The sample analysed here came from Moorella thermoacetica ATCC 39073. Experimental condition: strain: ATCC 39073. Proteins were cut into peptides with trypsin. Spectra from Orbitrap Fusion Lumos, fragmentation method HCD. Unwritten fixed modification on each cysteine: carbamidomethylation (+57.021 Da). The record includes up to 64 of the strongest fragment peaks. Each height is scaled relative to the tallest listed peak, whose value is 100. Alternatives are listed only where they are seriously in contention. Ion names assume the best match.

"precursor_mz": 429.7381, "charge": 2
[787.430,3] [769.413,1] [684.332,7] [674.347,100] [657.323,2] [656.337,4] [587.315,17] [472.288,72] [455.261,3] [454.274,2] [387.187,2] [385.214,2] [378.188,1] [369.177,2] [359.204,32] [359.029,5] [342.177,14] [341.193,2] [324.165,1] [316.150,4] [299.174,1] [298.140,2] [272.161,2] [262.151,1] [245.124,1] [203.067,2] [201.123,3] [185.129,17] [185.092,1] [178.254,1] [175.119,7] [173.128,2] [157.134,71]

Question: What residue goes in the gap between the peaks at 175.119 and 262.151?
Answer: Gap 87.032: serine (S), residue mass 87.032.

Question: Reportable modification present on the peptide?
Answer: No, nothing to report.

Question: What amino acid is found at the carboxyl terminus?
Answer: Arginine, i.e. R.

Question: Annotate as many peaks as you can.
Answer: 157.134 [a2] | 173.128 [internal LS-CO] | 175.119 [y1] | 185.092 [internal PS] | 185.129 [b2] | 201.123 [internal LS] | 203.067 [internal SD] | 245.124 [y2-NH3] | 262.151 [y2] | 272.161 [b3] | 298.140 [internal LSD-H2O] | 316.150 [internal LSD] | 341.193 [y3-H2O] | 342.177 [y3-NH3] | 359.204 [y3] | 369.177 [b4-H2O] | 385.214 [y7-H2O²⁺] | 387.187 [b4] | 454.274 [y4-H2O] | 455.261 [y4-NH3] | 472.288 [y4] | 587.315 [y5] | 656.337 [y6-H2O] | 657.323 [y6-NH3] | 674.347 [y6] | 787.430 [y7]

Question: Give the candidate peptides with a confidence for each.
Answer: ALSDLPSR [secure]

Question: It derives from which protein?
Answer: Large ribosomal subunit protein uL10 (rplJ, Q2RFN7), residues 125 to 132 (other genes whose proteins hold it: 1).

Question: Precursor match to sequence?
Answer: Compared with the calculated m/z (429.7376), the error amounts to +1.1 ppm.

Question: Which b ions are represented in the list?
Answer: b2, b3 and b4.

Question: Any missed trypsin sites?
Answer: Count: 0.